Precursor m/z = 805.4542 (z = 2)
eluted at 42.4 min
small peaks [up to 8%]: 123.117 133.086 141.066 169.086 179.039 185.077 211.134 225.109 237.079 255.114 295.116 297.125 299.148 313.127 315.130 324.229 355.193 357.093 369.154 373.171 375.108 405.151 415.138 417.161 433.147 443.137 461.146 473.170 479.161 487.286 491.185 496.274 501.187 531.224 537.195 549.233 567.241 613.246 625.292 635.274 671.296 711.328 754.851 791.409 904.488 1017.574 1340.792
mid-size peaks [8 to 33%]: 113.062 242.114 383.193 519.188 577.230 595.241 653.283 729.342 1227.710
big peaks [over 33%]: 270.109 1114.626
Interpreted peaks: y(6) at 791.409 | y(7) at 904.488 | y(8) at 1017.574 | y(9) at 1114.626 | y(10) at 1227.710 | y(11) at 1340.792 | b(1) at 141.066 | b(2) at 270.109 | b(3) at 383.193 | b(4) at 496.274 | a(2) at 242.114 | LIP internal at 324.229
Best match: [Delta:H(2)C(2)]-NELIPLIYLENPR - strong
Modifications: an acetaldehyde adduct on the N-terminus; Theoretical neutral mass: 1608.8875 Da; Precursor mass error: +3.9 ppm; Explained intensity: 53%; Backbone bonds with an ion: 7 of 12; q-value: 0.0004; Protein match: Pregnancy zone protein (PZP, P20742); Organism: Homo sapiens; Residues whose order the peaks leave open: Y8-R13

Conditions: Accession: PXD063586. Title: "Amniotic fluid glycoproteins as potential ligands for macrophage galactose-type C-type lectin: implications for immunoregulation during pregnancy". Origin (species): Homo sapiens. Sample conditions: material: amniotic fluid. The sample was digested using trypsin. The mass spectrometer was Orbitrap Exploris 480.